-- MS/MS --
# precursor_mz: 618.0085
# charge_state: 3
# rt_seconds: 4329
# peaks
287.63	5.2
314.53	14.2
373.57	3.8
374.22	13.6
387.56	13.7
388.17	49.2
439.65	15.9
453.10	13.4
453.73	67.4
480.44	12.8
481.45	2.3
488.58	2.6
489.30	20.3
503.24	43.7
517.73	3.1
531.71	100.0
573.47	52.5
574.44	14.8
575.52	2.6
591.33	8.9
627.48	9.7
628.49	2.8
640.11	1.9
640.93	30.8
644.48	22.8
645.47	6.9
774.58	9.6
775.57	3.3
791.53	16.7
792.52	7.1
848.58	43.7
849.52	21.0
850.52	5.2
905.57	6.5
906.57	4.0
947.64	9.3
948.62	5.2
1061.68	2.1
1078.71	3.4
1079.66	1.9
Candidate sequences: {"(+229.16)-LHFFMVGFAPLTSR": "99%"}
Calculated monoisotopic mass: 1851.0068 Da
Error: -1.7 ppm
Explained intensity: 79%
Cleavages seen: 8 of 13
Measured neutral mass: 1851.004 Da
Residues whose order the peaks leave open: L1-H2, P10-R14
Ion assignments: b7^2+ at 531.71, b5^2+ at 453.73, y5 at 573.47, b4^2+ at 388.17, b6^2+ at 503.24, y8 at 848.58, y6 at 644.48, y8 M+1 at 849.52, y7 at 791.53, y5 M+1 at 574.44, b3^2+ at 314.53, b2 at 480.44, b3 at 627.48, b4 at 774.58, y9 at 947.64, y7 M+1 at 792.52, y6 M+1 at 645.47, b5 at 905.57, y9 M+1 at 948.62, b5 M+1 at 906.57, y10 at 1078.71, b4 M+1 at 775.57, b3 M+1 at 628.49, b2 M+1 at 481.45, b7 at 1061.68, y10 M+1 at 1079.66

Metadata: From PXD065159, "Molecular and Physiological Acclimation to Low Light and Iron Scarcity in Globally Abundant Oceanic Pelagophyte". The sample analysed here came from Pelagomonas calceolata. Cell pellets lysed, proteins reduced, alkylated, trypsin digested, C18 desalted, TMT10plex labelled with pooled reference channels, five sets fractionated by high-pH C18 and analysed on an LTQ Orbitrap Velos. Sample conditions: strain: CCMP1756; material: cells; medium: Aquil synthetic seawater; mixed conditions: iron replete, deplete and resupply at high and low light, day and night, plus pooled reference; fraction: 10. Protein cleavage by trypsin. Which instrument and fragmentation? LTQ Orbitrap Velos and CID. Fragments were measured at unit resolution, so match them within 0.5 m/z.